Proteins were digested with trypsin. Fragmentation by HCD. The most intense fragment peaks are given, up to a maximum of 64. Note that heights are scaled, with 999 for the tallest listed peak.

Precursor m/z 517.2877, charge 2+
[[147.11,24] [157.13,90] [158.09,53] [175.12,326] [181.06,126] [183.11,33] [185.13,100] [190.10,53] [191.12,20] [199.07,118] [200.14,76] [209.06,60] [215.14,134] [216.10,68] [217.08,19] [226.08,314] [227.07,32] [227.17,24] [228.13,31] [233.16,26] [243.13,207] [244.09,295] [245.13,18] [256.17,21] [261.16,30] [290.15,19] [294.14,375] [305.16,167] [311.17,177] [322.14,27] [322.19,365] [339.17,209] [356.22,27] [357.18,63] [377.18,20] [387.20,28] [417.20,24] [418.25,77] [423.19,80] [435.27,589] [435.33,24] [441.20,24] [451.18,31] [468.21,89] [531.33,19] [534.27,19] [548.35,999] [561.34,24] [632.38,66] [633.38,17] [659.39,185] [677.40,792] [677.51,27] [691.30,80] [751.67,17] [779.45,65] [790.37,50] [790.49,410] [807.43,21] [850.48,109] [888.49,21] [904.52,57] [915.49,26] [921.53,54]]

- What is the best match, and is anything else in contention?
    ENLELLFR: secure

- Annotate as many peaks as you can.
  548.35  y4
677.40  y5
435.27  y3
790.49  y6
322.19  y2
175.12  y1
226.08  b2-H2O
244.09  b2
339.17  b3-H2O
243.13  int(LE)
659.39  y5-H2O
305.16  y2-NH3
215.14  int(LE-CO)
468.21  b4-H2O
418.25  y3-NH3
200.14  int(NL-CO)
216.10  a2
357.18  b3
904.52  y7
158.09  y1-NH3
227.07  b2-NH3
228.13  int(NL)
261.16  int(LF)
356.22  int(LEL)
233.16  int(LF-CO)
227.17  int(LL)
531.33  y4-NH3

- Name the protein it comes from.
  tRNA (guanine-N(7)-)-methyltransferase (trmB, Q6MQU0, Bdellovibrio bacteriovorus), residues 130 to 137.

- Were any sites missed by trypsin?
  No, none.

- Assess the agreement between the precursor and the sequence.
  A theoretical m/z of 517.2875 puts the error at +0.4 ppm.

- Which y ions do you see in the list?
  y1, y2, y3, y4, y5, y6 and y7.